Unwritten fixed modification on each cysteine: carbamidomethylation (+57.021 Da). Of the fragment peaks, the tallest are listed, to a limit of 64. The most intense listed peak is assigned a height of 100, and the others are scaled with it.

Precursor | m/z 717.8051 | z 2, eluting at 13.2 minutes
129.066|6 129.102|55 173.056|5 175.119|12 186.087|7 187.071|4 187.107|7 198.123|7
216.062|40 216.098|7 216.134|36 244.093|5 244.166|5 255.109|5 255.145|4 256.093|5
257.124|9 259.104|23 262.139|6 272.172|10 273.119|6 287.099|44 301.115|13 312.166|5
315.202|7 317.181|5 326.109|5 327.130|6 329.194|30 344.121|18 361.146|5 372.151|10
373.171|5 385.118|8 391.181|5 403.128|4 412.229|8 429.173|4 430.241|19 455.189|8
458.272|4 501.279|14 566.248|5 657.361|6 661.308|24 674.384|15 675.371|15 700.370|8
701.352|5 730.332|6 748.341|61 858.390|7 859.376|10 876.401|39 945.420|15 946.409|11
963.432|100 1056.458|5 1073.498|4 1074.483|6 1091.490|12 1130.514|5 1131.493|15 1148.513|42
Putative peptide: (carb)-GDAGQSQSCATGPR, probability 0.99
Modified residues: carbamylation on the N-terminus
Formula: C53H87N21O24S
Precursor error: +0.2 ppm
Explained intensity: 70%
Neutral mass: 1433.596 Da
Peak identities: 129.07 [int(AG)], 175.12 [y1], 186.09 [int(GQ)], 187.07 [int(DA)], 216.06 [b2], 216.10 [int(QS)], 244.09 [int(DAG)], 255.11 [int(GQS-H2O)], 255.15 [y2-NH3], 257.12 [int(AGQ)], 259.10 [a3], 272.17 [y2], 273.12 [int(GQS)], 287.10 [b3], 312.17 [y3-NH3], 326.11 [b4-H2O], 329.19 [y3], 344.12 [b4], 372.15 [int(DAGQ)], 412.23 [y4-H2O], 430.24 [y4], 501.28 [y5], 566.25 [y11-NH3++], 661.31 [y6], 730.33 [y7-H2O], 748.34 [y7], 858.39 [y8-H2O], 859.38 [y8-NH3], 876.40 [y8], 945.42 [y9-H2O], 946.41 [y9-NH3], 963.43 [y9], 1091.49 [y10], 1131.49 [y11-NH3], 1148.51 [y11]

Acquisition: Biological source: Homo sapiens. Experimental condition: clinical group: histologically normal; time: adult; material: monocytes; extract: basic reversed-phase peptide fractionation; method: basic reversed-phase fractionation, LTQ Orbitrap Elite; fraction: 16. The peptides result from digestion with trypsin. The spectra were recorded with HCD fragmentation.